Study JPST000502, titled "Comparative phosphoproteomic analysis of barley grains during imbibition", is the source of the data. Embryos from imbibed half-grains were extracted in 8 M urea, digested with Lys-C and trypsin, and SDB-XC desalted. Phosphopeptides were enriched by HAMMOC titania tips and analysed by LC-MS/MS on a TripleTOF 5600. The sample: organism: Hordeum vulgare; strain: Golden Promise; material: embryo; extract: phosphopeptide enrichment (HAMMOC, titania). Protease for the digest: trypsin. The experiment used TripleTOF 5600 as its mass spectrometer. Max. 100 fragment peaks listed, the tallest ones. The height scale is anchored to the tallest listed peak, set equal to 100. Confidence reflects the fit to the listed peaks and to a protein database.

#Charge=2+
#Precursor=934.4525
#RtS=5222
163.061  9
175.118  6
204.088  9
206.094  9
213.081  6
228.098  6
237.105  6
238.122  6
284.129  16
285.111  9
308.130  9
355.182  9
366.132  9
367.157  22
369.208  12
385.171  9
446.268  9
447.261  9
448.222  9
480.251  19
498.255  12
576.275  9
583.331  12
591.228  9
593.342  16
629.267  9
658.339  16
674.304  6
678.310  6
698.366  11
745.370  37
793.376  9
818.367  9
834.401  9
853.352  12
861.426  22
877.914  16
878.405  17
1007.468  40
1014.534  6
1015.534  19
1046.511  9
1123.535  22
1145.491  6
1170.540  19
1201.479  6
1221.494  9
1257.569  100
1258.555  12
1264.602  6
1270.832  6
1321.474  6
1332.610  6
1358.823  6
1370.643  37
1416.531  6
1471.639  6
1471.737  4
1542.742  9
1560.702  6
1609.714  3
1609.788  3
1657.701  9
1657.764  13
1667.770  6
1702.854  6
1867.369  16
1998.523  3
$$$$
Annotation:
y4	446.268
y6	658.339
y7	745.370
y9	1007.468
y10	1170.540
y11	1257.569
y12	1370.643
y14	1542.742
y15	1657.764
y16++	877.914
b5	498.255
b7	698.366
b8	861.426
b10	1123.535
b5-H2O	480.251
PDAT internal	385.171
Interpretation: LPDATLSYFDSPDGELK (confidence 99%)
Modifications: none; Calculated mass: 1866.8887 Da; Error: +0.9 ppm; Share of listed intensity explained: 46%; Cleavages seen: 10 of 16; Observed mass: 1866.890 Da; Residues the ladder does not order: A4-T5, F9-D10, P12-D13, G14-K17